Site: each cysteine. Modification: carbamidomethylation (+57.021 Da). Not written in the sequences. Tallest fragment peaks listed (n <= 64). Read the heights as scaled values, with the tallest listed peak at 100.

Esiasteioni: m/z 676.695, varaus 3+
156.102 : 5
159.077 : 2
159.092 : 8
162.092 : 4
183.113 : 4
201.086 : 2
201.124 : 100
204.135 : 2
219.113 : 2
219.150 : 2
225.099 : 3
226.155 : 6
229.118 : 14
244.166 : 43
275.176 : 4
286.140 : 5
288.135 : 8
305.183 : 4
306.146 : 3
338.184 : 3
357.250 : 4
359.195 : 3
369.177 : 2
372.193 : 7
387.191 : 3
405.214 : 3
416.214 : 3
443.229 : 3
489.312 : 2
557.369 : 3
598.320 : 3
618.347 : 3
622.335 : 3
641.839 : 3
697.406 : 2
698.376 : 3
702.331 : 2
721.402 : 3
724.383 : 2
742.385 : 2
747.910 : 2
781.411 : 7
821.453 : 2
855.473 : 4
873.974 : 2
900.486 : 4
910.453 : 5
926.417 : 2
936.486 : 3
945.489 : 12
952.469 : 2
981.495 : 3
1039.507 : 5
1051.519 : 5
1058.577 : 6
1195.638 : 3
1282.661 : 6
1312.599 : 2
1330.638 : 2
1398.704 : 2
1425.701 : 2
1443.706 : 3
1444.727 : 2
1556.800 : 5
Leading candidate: DIGTFVISHIGSEDSLLPK
ID confidence: 0.99
Could also be: n/a
Formula: C91H146N22O30; Monoisotopic mass: 2027.0575 Da; Explained intensity: 66%; Backbone bonds with an ion: 12 of 18; Cleavage: one end was not made by the enzyme; Stretches of unproven order: D1-I2, G11-D14, S15-L16, P18-K19
Peak annotations:
y2	244.17
y3	357.25
y5	557.37
y9	945.49
y10	1058.58
y11	1195.64
y11²⁺	598.32
y12	1282.66
y12²⁺	641.84
y13²⁺	698.38
y14²⁺	747.91
y15²⁺	821.45
y17²⁺	900.49
b2	229.12
b3	286.14
b4	387.19
y2-H2O	226.16
b4-H2O	369.18
a2	201.12
a4	359.20
int GT	159.08
int SH	225.10
int GTF-H2O	288.14
int GTF	306.15
int ISH	338.18
int GTFV	405.21

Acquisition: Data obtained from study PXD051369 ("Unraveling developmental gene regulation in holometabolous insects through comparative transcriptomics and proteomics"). The sample was prepared from Bombyx mori. Experimental condition: material: whole animal; time: egg, freshly laid (white); stage: egg. The sample was digested using trypsin. Instrument: Orbitrap Exploris 480; fragmentation: HCD.